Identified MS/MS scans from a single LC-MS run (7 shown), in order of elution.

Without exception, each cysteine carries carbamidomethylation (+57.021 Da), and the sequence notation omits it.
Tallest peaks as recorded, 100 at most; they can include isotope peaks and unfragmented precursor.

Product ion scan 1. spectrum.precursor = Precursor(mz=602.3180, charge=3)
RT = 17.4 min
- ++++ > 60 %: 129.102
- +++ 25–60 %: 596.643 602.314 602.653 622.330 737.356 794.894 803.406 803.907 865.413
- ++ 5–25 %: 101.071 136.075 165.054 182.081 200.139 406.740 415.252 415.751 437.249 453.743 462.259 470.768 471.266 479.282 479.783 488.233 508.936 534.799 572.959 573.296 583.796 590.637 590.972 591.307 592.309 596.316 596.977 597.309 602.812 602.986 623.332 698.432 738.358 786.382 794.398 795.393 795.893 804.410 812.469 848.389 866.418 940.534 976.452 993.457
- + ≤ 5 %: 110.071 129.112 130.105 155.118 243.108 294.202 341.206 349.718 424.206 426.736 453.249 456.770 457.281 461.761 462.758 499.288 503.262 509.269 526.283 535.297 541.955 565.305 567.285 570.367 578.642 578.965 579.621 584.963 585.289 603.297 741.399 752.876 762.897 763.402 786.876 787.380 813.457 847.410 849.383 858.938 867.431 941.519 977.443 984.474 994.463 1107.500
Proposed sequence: AKTRLQNQQN[Deamidated]GQRVY
Est. probability: 99%
Labelled peaks: y1 at 182.081 | y3 at 437.249 | y4 at 565.305 | y5 at 622.330 | y6 at 737.356 | y7 at 865.413 | y8 at 993.457 | y9 at 1107.500 | y12++ at 752.876 | y13++ at 803.406 | y14+++ at 578.642 | b2 at 200.139 | b4 at 457.281 | b5 at 570.367 | b6 at 698.432 | b6++ at 349.718 | b7 at 812.469 | b7++ at 406.740 | b8 at 940.534 | b8++ at 470.768 | b9++ at 534.799 | b13++ at 762.897 | y7-NH3 at 848.389 | y8-NH3 at 976.452 | y13-H2O++ at 794.398 | y13-NH3++ at 794.894 | y14-NH3++ at 858.938 | b6-NH3++ at 341.206 | b8-H2O++ at 461.761 | b8-NH3++ at 462.259 | b9-NH3++ at 526.283 | b10-NH3++ at 583.796 | p-H2O+++ at 596.316 | p-NH3+++ at 596.643 | p+++ at 602.314 | internal QN at 243.108 | imm Q at 101.071 | imm R at 129.112 | imm Y at 136.075 | b8-NH3++ isotope at 462.758 | b8++ isotope at 471.266 | b9++ isotope at 535.297 | p-NH3+++ isotope at 596.977 | p-NH3+++ 2nd isotope at 597.309 | p+++ isotope at 602.653 | p+++ 2nd isotope at 602.986 | y5 isotope at 623.332 | y6 isotope at 738.358 | b13++ isotope at 763.402 | y13-NH3++ isotope at 795.393 | y13-NH3++ 2nd isotope at 795.893 | y13++ isotope at 803.907 | y13++ 2nd isotope at 804.410 | y7 isotope at 866.418 | y8 isotope at 994.463

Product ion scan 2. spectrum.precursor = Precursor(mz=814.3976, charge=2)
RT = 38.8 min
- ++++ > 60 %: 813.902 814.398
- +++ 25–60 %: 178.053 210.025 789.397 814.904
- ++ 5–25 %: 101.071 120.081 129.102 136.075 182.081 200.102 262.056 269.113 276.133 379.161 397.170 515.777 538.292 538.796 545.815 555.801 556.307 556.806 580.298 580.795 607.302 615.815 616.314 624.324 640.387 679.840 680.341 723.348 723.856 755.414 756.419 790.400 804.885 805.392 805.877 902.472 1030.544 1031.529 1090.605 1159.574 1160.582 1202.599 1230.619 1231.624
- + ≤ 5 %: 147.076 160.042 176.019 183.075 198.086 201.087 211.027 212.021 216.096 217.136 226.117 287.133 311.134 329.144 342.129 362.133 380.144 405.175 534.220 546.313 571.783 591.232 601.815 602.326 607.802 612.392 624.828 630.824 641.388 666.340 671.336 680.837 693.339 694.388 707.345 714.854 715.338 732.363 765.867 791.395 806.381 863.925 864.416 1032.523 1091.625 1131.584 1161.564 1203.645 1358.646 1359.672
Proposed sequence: ANKRAVDFQEAQSY isolated at M+1
Est. probability: 99%
Labelled peaks: y1 at 182.081 | y2 at 269.113 | y3 at 397.170 | b6 at 640.387 | b7 at 755.414 | b8 at 902.472 | b9 at 1030.544 | b9++ at 515.777 | b10 at 1159.574 | b10++ at 580.298 | b11 at 1230.619 | b11++ at 615.815 | b12++ at 679.840 | b13++ at 723.348 | y3-H2O at 379.161 | y3-NH3 at 380.144 | b10-NH3++ at 571.783 | b11-NH3++ at 607.302 | b12-NH3++ at 671.336 | b13-NH3++ at 714.854 | a6 at 612.392 | a10 at 1131.584 | p-H2O++ at 804.885 | p-NH3++ at 805.392 | internal AQS at 287.133 | internal QEA-H2O at 311.134 | internal QEA at 329.144 | internal FQE at 405.175 | imm Q at 101.071 | imm F at 120.081 | imm Y at 136.075 | b10++ isotope at 580.795 | b11-NH3++ isotope at 607.802 | b11++ isotope at 616.314 | b6 isotope at 641.388 | b12++ isotope at 680.341 | b12++ 2nd isotope at 680.837 | b13++ isotope at 723.856 | b7 isotope at 756.419 | b10 isotope at 1160.582 | b11 isotope at 1231.624

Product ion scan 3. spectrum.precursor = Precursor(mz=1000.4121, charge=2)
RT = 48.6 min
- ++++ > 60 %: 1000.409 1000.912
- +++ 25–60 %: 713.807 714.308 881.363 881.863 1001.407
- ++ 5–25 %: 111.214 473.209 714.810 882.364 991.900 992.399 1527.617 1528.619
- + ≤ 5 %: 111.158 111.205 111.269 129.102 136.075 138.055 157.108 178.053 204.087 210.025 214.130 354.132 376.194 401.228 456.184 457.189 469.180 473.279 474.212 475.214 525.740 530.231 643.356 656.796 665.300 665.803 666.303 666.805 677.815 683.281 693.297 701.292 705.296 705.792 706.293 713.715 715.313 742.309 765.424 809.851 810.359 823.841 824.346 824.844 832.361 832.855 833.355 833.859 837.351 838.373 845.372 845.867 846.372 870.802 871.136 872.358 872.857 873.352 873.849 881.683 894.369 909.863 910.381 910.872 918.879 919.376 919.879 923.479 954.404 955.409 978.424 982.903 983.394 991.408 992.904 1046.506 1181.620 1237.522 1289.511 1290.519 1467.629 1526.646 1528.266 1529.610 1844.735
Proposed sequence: RGGSDGYGSGRGFGDGYN[Deamidated]GY
Est. probability: 95%
Labelled peaks: y3 at 354.132 | y15 at 1527.617 | b2 at 214.130 | b5 at 473.209 | b6 at 530.231 | b7 at 693.297 | b9 at 837.351 | b10 at 894.369 | b11++ at 525.740 | b15++ at 713.807 | b18++ at 881.363 | y13-H2O at 1289.511 | b5-NH3 at 456.184 | b13-NH3 at 1237.522 | b15-NH3++ at 705.296 | b18-H2O++ at 872.358 | b18-NH3++ at 872.857 | a7 at 665.300 | p-H2O++ at 991.408 | p-NH3++ at 991.900 | p++ at 1000.409 | imm Y at 136.075 | b5-NH3 isotope at 457.189 | b5 isotope at 474.212 | b5 2nd isotope at 475.214 | a7 isotope at 666.303 | b15-NH3++ isotope at 705.792 | b15-NH3++ 2nd isotope at 706.293 | b15++ isotope at 714.308 | b15++ 2nd isotope at 714.810 | b15++ 3rd isotope at 715.313 | b18-NH3++ isotope at 873.352 | b18-NH3++ 2nd isotope at 873.849 | b18++ isotope at 881.863 | b18++ 2nd isotope at 882.364 | p-NH3++ isotope at 992.399 | p-NH3++ 2nd isotope at 992.904 | p++ isotope at 1000.912 | p++ 2nd isotope at 1001.407 | y13-H2O isotope at 1290.519 | y15 isotope at 1528.619 | y15 2nd isotope at 1529.610

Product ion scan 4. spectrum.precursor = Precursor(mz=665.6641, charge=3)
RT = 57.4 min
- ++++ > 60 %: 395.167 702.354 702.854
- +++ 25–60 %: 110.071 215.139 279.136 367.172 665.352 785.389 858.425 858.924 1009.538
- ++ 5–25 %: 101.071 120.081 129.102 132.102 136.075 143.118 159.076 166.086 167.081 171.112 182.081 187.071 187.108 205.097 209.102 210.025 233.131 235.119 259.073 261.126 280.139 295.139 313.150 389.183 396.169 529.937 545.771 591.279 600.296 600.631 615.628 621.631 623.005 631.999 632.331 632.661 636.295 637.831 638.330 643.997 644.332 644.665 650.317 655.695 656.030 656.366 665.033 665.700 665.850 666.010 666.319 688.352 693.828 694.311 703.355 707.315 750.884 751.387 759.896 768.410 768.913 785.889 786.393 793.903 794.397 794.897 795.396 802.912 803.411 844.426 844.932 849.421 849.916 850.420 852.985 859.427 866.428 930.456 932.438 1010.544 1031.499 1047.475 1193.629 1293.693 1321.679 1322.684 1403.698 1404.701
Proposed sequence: DAAHPTNVQRLAEPSQM[Oxidation]L isolated at M+1
Est. probability: 99%
Labelled peaks: y1 at 132.102 | y2 at 279.136 | y5 at 591.279 | b2 at 187.071 | b4 at 395.167 | b7 at 707.315 | b10++ at 545.771 | b12++ at 637.831 | b13 at 1403.698 | b13++ at 702.354 | b14++ at 750.884 | b15++ at 794.397 | b16++ at 858.425 | y2-CH4SO at 215.139 | y2-H2O at 261.126 | y3-H2O at 389.183 | b15-H2O++ at 785.389 | b16-H2O++ at 849.421 | a2 at 159.076 | a4 at 367.172 | p-CH4SO+++ at 643.997 | internal AH at 209.102 | internal HP at 235.119 | internal AAH at 280.139 | internal PTN-H2O at 295.139 | internal PTN at 313.150 | imm Q at 101.071 | imm H at 110.071 | b4 isotope at 396.169 | b12++ isotope at 638.330 | p-CH4SO+++ isotope at 644.332 | p-CH4SO+++ 2nd isotope at 644.665 | b13++ isotope at 702.854 | b13++ 2nd isotope at 703.355 | b14++ isotope at 751.387 | b15-H2O++ isotope at 785.889 | b15-H2O++ 2nd isotope at 786.393 | b15++ isotope at 794.897 | b15++ 2nd isotope at 795.396 | b16-H2O++ isotope at 849.916 | b16-H2O++ 2nd isotope at 850.420 | b16++ isotope at 858.924 | b16++ 2nd isotope at 859.427 | b13 isotope at 1404.701

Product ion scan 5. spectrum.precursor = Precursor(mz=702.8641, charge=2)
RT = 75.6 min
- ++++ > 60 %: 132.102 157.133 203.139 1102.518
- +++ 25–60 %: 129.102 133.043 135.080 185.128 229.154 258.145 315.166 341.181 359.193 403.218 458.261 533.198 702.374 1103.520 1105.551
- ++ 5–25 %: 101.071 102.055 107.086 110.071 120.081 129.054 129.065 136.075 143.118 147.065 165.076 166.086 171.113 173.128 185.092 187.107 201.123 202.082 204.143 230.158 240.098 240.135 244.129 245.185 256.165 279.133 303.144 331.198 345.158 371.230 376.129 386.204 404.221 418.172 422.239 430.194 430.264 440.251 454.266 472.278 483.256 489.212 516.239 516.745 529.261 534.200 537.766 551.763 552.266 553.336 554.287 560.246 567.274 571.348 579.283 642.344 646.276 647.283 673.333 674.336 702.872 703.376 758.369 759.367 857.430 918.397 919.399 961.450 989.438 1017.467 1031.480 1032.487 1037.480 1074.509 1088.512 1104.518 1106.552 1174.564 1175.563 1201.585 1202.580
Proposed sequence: ALCSQLKDDAVAL isolated at M+1
Est. probability: 99%
Labelled peaks: y1 at 132.102 | y2 at 203.139 | b2 at 185.128 | b3 at 345.158 | b5 at 560.246 | b6 at 673.333 | b9 at 1031.480 | b9++ at 516.239 | b10 at 1102.518 | b10++ at 551.763 | b11 at 1201.585 | a2 at 157.133 | internal CSQ at 376.129 | internal KDDA at 430.194 | internal LCSQ at 489.212 | imm Q at 101.071 | imm C(cam) at 133.043 | y2 isotope at 204.143 | b9++ isotope at 516.745 | b10++ isotope at 552.266 | b6 isotope at 674.336 | b9 isotope at 1032.487 | b10 isotope at 1103.520 | b10 2nd isotope at 1104.518 | b11 isotope at 1202.580

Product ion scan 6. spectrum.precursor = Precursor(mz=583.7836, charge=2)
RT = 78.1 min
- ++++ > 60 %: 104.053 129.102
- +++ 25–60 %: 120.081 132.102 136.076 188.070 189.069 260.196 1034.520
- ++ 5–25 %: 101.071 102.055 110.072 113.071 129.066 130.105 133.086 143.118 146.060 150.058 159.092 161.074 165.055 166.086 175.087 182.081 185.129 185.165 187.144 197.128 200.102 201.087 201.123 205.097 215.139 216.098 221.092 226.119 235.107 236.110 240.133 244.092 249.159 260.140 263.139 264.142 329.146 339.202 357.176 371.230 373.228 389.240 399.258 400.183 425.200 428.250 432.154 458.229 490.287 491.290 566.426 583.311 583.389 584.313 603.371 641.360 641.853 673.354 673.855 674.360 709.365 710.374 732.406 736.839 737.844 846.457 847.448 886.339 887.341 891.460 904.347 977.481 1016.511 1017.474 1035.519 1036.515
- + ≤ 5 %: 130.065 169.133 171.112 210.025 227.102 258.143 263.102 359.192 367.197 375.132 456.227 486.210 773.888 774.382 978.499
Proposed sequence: MGMNEITEKL isolated at M+1
Est. probability: 99%
Labelled peaks: y1 at 132.102 | y2 at 260.196 | y3 at 389.240 | y4 at 490.287 | y5 at 603.371 | y6 at 732.406 | y7 at 846.457 | y9 at 1034.520 | b2 at 189.069 | y3-H2O at 371.230 | y9-H2O at 1016.511 | a2 at 161.074 | internal NEI at 357.176 | internal TEK at 359.192 | internal MNE at 375.132 | internal GMNE at 432.154 | imm E at 102.055 | imm M at 104.053 | y4 isotope at 491.290 | y9 isotope at 1035.519 | y9 2nd isotope at 1036.515

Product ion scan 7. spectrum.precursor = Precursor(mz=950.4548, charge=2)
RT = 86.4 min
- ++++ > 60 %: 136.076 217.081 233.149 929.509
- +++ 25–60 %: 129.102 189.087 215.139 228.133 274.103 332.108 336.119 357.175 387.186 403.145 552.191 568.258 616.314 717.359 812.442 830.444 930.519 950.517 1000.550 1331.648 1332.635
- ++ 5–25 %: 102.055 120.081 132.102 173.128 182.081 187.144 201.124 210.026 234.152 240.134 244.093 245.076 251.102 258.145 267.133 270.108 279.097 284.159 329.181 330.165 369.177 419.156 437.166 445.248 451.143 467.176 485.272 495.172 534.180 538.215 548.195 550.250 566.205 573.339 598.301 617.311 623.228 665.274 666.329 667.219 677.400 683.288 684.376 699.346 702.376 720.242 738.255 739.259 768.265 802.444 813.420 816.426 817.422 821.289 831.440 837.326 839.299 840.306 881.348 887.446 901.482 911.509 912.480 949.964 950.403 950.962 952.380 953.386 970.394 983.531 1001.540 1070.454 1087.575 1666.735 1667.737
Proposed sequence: INEKMTLVASEDYGDTL isolated at M+1
Est. probability: 99%
Labelled peaks: y1 at 132.102 | y2 at 233.149 | y5 at 568.258 | y6 at 683.288 | y9 at 970.394 | b2 at 228.133 | b3 at 357.175 | b4 at 485.272 | b5 at 616.314 | b6 at 717.359 | b7 at 830.444 | b8 at 929.509 | b9 at 1000.550 | b10 at 1087.575 | b12 at 1331.648 | b12++ at 666.329 | y2-H2O at 215.139 | y3-H2O at 330.165 | y4-H2O at 387.186 | y5-H2O at 550.250 | y6-H2O at 665.274 | y8-H2O at 881.348 | y9-H2O at 952.380 | b5-H2O at 598.301 | b6-H2O at 699.346 | b7-H2O at 812.442 | b7-NH3 at 813.420 | b8-H2O at 911.509 | b8-NH3 at 912.480 | b9-NH3 at 983.531 | a3 at 329.181 | a7 at 802.444 | internal SE-CO at 189.087 | internal SE at 217.081 | internal EK-H2O at 240.134 | internal NE at 244.093 | internal ED at 245.076 | internal DY-CO at 251.102 | internal EK at 258.145 | internal GDT at 274.103 | internal DY at 279.097 | internal SED at 332.108 | internal DYG at 336.119 | internal ASED at 403.145 | internal YGDT at 437.166 | internal MTLV at 445.248 | internal DYGD at 451.143 | internal SEDY at 495.172 | imm E at 102.055 | imm Y at 136.076 | y2 isotope at 234.152 | b8 isotope at 930.519 | y9-H2O isotope at 953.386

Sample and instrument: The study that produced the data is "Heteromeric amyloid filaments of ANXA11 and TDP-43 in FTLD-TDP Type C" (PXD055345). Sample origin: Homo sapiens. Sample conditions: material: prefrontal cortex, sarkosyl-insoluble filament extract; clinical group: FTLD-TDP type C; extract: sarkosyl-insoluble, chymotrypsin digest; fraction: 2. Proteolysis: chymotrypsin. The measurements used Q Exactive Plus as the mass spectrometer and HCD for fragmentation.